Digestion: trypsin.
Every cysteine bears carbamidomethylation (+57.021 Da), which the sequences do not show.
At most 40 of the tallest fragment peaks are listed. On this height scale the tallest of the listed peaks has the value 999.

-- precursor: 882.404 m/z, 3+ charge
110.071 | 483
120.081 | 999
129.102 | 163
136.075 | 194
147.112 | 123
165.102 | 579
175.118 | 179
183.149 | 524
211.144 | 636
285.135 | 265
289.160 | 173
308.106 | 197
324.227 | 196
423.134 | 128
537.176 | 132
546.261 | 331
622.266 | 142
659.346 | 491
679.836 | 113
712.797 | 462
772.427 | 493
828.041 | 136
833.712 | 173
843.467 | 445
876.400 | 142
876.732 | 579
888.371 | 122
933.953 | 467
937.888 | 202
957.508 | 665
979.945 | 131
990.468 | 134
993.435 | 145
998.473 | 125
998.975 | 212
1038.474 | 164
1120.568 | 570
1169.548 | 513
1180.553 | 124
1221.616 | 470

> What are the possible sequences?
1) FCS[Formyl]NLEHELEHTYNALLQENR (confidence 90%)

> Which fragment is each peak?
175.118 is y1, 289.160 is y2, 546.261 is y4, 659.346 is y5, 772.427 is y6, 843.467 is y7, 957.508 is y8, 1120.568 is y9, 1221.616 is y10, 679.836 is y11++, 933.953 is y15++, 998.473 is y16++, 1169.548 is y19++, 308.106 is b2, 423.134 is b3, 537.176 is b4, 712.797 is b11++, 876.400 is precursor-H2O+++, 876.732 is precursor-NH3+++, 110.071 is immonium H, 120.081 is immonium F, 136.075 is immonium Y, 998.975 is y16++ isotope

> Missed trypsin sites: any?
The peptide contains none.

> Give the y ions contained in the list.
y1, y2, y4, y5, y6, y7, y8, y9, y10, y11, y15, y16 and y19.